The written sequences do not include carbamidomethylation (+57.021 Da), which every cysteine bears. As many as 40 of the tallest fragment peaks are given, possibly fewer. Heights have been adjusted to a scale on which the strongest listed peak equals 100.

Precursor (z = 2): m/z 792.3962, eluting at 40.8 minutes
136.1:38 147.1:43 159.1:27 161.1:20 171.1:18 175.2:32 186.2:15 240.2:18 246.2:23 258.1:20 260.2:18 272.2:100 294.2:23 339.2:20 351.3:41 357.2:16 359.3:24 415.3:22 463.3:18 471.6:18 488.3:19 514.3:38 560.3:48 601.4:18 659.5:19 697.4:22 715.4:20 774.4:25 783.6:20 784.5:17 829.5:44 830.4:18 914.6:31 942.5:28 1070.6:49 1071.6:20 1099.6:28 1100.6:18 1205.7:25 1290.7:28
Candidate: RSDEINNLQYGFK (prob. 99%)
Chemical formula: C69H106N20O23
Monoisotopic mass: 1582.7740 Da
Share of listed intensity explained: 52%
Cleavages seen: 10 of 12
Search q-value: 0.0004
Protein match: Dynein heavy chain, putative (Tb03.27F10.490, Q57WX6)
Residues: 1205-1217
Interpreted peaks:
- y1, 147.1
- y2, 294.2
- y3, 351.3
- y4, 514.3
- b3, 359.3
- b4, 488.3
- b5, 601.4
- b6, 715.4
- b7, 829.5
- b7(2+), 415.3
- b8, 942.5
- b9, 1070.6
- b11, 1290.7
- b6-H2O, 697.4
- a8, 914.6
- a10, 1205.7
- prec-H2O(2+), 783.6
- imm(Y), 136.1
- b7+i, 830.4
- b9+i, 1071.6

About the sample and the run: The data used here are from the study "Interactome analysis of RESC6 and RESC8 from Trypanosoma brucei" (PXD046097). The sample originates from Trypanosoma brucei. The sample: strain: procyclic form 29-13; material: mitochondrial extract; extract: streptavidin pulldown of biotinylated proteins; genotype: parental (no TurboID). Digestion was done with trypsin. Run on Orbitrap Fusion Lumos, fragmented with HCD. Fragment masses are of low resolution, good to about 0.5 m/z.